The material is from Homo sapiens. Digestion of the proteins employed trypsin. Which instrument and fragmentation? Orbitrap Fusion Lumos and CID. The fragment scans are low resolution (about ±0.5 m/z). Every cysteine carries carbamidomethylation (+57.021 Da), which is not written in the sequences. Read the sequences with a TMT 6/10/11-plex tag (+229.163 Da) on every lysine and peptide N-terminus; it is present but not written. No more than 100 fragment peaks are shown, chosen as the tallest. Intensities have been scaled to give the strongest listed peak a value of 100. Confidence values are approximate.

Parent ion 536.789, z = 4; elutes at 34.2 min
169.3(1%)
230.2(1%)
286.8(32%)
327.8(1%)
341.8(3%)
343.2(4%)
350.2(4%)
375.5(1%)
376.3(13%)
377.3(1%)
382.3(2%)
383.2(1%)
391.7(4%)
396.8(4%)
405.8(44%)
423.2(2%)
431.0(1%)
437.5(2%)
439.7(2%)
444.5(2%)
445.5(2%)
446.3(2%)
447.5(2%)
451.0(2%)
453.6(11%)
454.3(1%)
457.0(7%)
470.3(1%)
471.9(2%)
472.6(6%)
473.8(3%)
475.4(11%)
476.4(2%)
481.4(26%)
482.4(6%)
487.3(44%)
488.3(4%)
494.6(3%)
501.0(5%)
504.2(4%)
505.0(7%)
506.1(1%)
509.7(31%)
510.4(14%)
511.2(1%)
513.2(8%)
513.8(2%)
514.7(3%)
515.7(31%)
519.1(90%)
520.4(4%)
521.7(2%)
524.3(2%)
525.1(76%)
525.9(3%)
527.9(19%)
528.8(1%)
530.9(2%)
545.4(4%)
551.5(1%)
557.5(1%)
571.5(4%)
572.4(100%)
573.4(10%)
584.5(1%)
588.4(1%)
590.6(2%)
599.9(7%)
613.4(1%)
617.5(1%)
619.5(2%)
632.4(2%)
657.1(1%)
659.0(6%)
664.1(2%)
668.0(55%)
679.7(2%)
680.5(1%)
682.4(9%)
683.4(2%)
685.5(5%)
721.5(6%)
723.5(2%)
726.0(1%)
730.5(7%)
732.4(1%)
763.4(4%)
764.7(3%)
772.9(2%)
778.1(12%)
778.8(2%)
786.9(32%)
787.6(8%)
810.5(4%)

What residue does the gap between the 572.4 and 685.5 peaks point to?
Delta = 113.1; match: leucine or isoleucine (L/I) (residue mass 113.1).

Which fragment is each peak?
- 572.4: y3
- 525.1: b12^3
- 668.0: y10^2
- 405.8: b5^2
- 487.3: b11^3
- 786.9: b12^2
- 286.8: y3^2
- 376.3: y1
- 778.1: b12-H2O^2
- 475.4: y2
- 453.6: b10^3
- 573.4: y3+i
- 682.4: b4
- 599.9: b9^2
- 730.5: b11^2
- 685.5: y4
- 545.4: b3
- 810.5: b5
- 619.5: y9^2
- 476.4: y2+i
- 683.4: b4+i
- 377.3: y1+i

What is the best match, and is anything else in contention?
* EADHQPPGHCTLPVK (confidence 99%)

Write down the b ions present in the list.
b3, b4, b5, b9, b10, b11 and b12.

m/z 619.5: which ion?
m/z 619.5 is due to y9^2, that is, the last 9 residues (PGHCTLPVK), charge 2+.

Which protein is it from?
E3 ubiquitin-protein ligase TRIM32 (TRIM32, Q13049), residues 125 to 139.